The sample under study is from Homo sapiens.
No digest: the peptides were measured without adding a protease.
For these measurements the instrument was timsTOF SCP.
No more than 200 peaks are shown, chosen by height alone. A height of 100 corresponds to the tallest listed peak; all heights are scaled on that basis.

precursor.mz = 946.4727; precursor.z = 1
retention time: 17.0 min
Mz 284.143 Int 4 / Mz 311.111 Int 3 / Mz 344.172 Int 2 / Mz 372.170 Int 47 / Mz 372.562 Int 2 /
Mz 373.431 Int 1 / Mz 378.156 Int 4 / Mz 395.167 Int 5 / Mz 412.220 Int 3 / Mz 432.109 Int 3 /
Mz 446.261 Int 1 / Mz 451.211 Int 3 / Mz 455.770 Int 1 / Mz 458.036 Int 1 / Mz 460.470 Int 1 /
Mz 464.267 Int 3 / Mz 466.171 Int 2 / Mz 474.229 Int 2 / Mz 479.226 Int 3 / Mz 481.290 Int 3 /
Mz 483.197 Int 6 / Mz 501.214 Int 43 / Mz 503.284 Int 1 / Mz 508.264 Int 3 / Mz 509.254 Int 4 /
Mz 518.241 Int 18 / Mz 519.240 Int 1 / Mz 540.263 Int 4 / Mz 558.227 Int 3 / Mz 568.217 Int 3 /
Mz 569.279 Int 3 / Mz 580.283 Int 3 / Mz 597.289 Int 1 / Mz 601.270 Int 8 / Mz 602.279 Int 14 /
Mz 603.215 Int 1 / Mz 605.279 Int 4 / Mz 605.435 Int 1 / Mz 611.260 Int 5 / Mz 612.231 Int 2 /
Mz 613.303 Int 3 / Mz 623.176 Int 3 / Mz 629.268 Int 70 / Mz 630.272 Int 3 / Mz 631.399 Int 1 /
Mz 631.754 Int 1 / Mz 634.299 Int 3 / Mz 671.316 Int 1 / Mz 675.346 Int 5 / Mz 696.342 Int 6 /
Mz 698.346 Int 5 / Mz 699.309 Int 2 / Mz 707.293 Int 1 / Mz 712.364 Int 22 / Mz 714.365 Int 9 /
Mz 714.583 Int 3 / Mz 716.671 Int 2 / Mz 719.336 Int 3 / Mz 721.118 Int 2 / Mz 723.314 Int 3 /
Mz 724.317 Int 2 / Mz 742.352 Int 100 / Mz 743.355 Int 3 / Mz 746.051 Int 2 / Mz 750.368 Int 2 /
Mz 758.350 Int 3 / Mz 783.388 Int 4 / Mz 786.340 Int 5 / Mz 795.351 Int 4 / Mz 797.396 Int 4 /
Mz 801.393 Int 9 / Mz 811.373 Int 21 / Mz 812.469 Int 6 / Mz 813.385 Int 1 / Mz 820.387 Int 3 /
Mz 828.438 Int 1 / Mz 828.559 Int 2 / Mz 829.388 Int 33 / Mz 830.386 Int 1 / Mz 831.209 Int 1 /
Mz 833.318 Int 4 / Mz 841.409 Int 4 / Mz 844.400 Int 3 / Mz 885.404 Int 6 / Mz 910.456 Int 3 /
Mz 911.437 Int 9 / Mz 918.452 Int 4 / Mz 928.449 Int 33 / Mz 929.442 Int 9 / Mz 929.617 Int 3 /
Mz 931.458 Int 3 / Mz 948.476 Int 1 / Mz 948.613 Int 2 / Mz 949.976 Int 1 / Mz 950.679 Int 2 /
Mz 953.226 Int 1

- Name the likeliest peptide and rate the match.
  AYHEQLSV
ID confidence: firm, 99%

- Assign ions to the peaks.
  742.352 b6; 629.268 b5; 372.170 b3; 501.214 b4; 829.388 b7; 928.449 parent-H2O; 712.364 y6; 811.373 b7-H2O; 801.393 a7; 714.365 a6; 929.442 parent-H2O isotope; 601.270 a5; 483.197 b4-H2O; 395.167 internal-HEQ; 611.260 b5-H2O; 743.355 b6 isotope; 630.272 b5 isotope; 558.227 internal-YHEQ; 344.172 a3; 446.261 y4; 830.386 b7 isotope

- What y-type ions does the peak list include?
  y4 and y6.

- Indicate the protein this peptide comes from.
  Tubulin alpha-1A chain (TUBA1A, Q71U36), residues 281 to 288; it is shared, with other genes numbering 5.

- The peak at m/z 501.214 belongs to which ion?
  m/z 501.214, ion b4, the first 4 residues (AYHE), charge 1+.